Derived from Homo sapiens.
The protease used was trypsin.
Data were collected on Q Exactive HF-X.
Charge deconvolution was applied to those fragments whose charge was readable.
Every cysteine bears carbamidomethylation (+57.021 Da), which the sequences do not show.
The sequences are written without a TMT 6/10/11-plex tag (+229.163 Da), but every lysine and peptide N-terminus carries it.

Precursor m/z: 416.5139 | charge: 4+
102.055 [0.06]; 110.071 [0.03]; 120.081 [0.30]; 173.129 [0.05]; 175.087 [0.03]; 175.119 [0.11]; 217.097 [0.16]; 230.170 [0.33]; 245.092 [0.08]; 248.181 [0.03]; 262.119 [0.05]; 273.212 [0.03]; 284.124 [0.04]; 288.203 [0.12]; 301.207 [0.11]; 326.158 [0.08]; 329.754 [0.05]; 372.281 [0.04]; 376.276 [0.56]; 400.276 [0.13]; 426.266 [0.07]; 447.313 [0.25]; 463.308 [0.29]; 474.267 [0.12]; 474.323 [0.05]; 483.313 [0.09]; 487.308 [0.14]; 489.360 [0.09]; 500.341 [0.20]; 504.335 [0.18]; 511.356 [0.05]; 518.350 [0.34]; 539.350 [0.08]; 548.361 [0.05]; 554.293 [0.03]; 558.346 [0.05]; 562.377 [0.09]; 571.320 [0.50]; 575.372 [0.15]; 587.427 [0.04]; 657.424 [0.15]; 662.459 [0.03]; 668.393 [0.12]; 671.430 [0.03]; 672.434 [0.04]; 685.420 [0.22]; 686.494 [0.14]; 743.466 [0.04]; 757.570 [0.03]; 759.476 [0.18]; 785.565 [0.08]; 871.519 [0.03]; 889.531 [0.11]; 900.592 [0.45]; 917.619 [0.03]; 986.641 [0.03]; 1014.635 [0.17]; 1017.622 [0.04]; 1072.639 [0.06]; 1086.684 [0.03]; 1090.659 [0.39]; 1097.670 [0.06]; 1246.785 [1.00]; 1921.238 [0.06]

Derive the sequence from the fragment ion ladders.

The precursor, m/z 416.5139 with charge state 4+, has neutral mass 1662.026 Da.

The y-ion series, read from the C-terminus, with a start of 19.018 (water plus a proton):
y1 376.276: +357.258 = K(+229.16)
y2 447.313: +71.037 = A
y3 548.361: +101.048 = T
Last y ion to MH+: 1114.67 = an unresolved gap

Reading the b ions from the N-terminus, with a proton (1.007) as the start:
b1 587.427: +586.420 = K(+229.16) with the terminal +229.16
b2 686.494: +99.067 = V
b3 785.565: +99.071 = V
b4 900.592: +115.027 = D
b5 1014.635: +114.043 = N

The complement of y 548.361 lies 101.05 from b 1014.635: T

Match: KVVDNTTAK, calculated mass 1662.028 Da.

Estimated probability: 0.99
Fragment matches:
376.276	y_1+
447.313	y_2+
548.361	y_3+
587.427	b_1+
686.494	b_2+
785.565	b_3+
900.592	b_4+
1014.635	b_5+
558.346	b_6++
1097.670	b_6-H2O+
757.570	a_3+
986.641	a_5+
230.170	cleaved tag